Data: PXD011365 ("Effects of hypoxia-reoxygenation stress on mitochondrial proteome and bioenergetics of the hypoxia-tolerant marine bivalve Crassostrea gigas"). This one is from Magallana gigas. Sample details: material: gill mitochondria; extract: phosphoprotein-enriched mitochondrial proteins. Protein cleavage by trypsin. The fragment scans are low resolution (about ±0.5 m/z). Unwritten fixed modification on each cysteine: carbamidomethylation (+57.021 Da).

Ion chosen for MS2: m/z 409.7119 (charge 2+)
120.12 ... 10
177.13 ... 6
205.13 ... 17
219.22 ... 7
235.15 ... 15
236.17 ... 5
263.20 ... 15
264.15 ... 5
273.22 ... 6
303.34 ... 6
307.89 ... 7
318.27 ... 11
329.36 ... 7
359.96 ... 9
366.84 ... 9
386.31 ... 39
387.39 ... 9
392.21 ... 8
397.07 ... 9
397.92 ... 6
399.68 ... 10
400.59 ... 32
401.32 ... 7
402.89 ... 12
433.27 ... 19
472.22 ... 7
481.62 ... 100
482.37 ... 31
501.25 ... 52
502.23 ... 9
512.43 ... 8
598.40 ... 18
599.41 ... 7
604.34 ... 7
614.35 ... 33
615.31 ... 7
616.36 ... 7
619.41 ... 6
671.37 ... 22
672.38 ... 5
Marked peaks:
329.36: y3
386.31: y4
501.25: y5
614.35: y6
307.89: y6^2
671.37: y7
205.13: b2
318.27: b3
433.27: b4
472.22: b5-H2O
177.13: a2
400.59: precursor-H2O^2
387.39: y4 isotope
502.23: y5 isotope
615.31: y6 isotope
672.38: y7 isotope
Likeliest peptide: FGLDGGPR
Confidence: 99%
PTMs: none | Share of listed intensity explained: 47% | Bond coverage: 5 of 7 | Residues whose order the peaks leave open: G6-R8